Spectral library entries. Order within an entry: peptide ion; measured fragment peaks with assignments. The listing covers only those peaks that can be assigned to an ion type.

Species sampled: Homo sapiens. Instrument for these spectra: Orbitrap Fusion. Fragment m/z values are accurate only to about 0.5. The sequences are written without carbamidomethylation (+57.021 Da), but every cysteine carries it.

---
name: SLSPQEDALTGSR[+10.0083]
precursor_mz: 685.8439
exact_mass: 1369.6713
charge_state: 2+
mz: [173.12, 185.12, 201.13, 255.13, 260.18, 272.15, 288.13, 329.17, 412.23, 430.22, 542.35, 585.73, 614.32, 729.36, 858.33, 859.28, 969.44, 986.43, 987.44, 1083.45, 1084.46]
intensity: [75, 38, 60, 29, 29, 80, 20, 19, 16, 32, 100, 28, 53, 48, 87, 37, 30, 49, 21, 77, 39]
ion: ["a2", "y1", "b2", "y2-NH3", "a3", "y2", "b3", "y3", "y4-H2O", "y4", "y10^2", "y11^2", "y6", "y7", "y8", "y8 13C", "y9-NH3", "y9", "y9 13C", "y10", "y10 13C"]
Estimated probability: 99%

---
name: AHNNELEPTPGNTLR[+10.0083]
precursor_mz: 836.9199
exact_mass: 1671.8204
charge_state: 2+
mz: [181.09, 185.09, 209.07, 323.11, 399.18, 420.17, 538.20, 566.17, 667.35, 791.26, 801.38, 808.24, 828.02, 865.42, 866.49, 994.46, 995.38, 1107.50, 1108.54, 1350.58, 1351.63, 1464.60, 1465.60]
intensity: [12, 15, 67, 13, 11, 19, 59, 21, 30, 13, 23, 20, 30, 100, 35, 40, 15, 29, 18, 18, 13, 36, 19]
ion: ["a2", "y1", "b2", "b3", "y3", "b4-NH3", "a5", "b5", "y6", "b7-NH3", "y14^2", "b7", "precursor-H2O^2", "y8", "y8 13C", "y9", "y9 13C", "y10", "y10 13C", "y12", "y12 13C", "y13", "y13 13C"]
Estimated probability: 99%

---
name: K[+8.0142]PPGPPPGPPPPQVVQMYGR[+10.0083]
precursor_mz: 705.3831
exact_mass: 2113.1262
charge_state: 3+
mz: [167.12, 185.14, 224.08, 234.12, 242.14, 331.18, 340.25, 368.83, 405.19, 417.38, 465.72, 514.37, 536.22, 544.37, 582.35, 592.68, 626.81, 641.45, 646.29, 664.31, 676.48, 679.32, 736.39, 737.38, 763.30, 764.32, 833.45, 834.44, 862.41, 863.54, 930.49, 990.43, 991.46, 1087.49, 1088.46, 1184.54, 1185.54, 1281.58, 1282.56]
intensity: [9, 27, 7, 21, 12, 14, 13, 25, 12, 42, 32, 18, 17, 10, 21, 35, 9, 24, 7, 25, 10, 13, 99, 34, 38, 18, 26, 12, 32, 16, 9, 18, 10, 100, 61, 79, 49, 37, 24]
ion: ["y1-H2O", "y1", "y2-H2O", "b2", "y2", "b3", "b7^2", "b8^2", "y3", "b9^2", "b10^2", "b11^2", "y4", "y9^2", "b6", "y10^2", "b13^2", "y11^2", "y5-H2O", "y5", "b14^2", "b7", "b8", "b8 13C", "y6", "y6 13C", "b9", "b9 13C", "y7", "y7 13C", "b10", "y8", "y8 13C", "y9", "y9 13C", "y10", "y10 13C", "y11", "y11 13C"]
Estimated probability: 98%

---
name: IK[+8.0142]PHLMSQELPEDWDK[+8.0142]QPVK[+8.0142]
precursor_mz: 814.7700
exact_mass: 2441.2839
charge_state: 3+
mz: [159.12, 250.16, 351.28, 461.23, 462.21, 472.22, 479.30, 615.38, 629.51, 686.07, 730.40, 858.40, 916.46, 917.50, 923.60, 943.43, 1031.48, 1032.48, 1048.64, 1072.52, 1073.51, 1160.51, 1161.50, 1185.55, 1186.54, 1257.56, 1258.53, 1370.61]
intensity: [9, 11, 40, 13, 16, 9, 18, 27, 77, 12, 21, 9, 24, 11, 10, 12, 21, 12, 11, 37, 24, 15, 13, 20, 16, 100, 69, 10]
ion: ["imm(W)", "b2", "y3", "y4-H2O", "y4-NH3", "b8^2", "y4", "y5", "y10^2", "y11^2", "y6", "y14^2", "y7", "y7 13C", "y15^2", "b8", "y8", "y8 13C", "y17^2", "b9", "b9 13C", "y9", "y9 13C", "b10", "b10 13C", "y10", "y10 13C", "y11"]
Estimated probability: 99%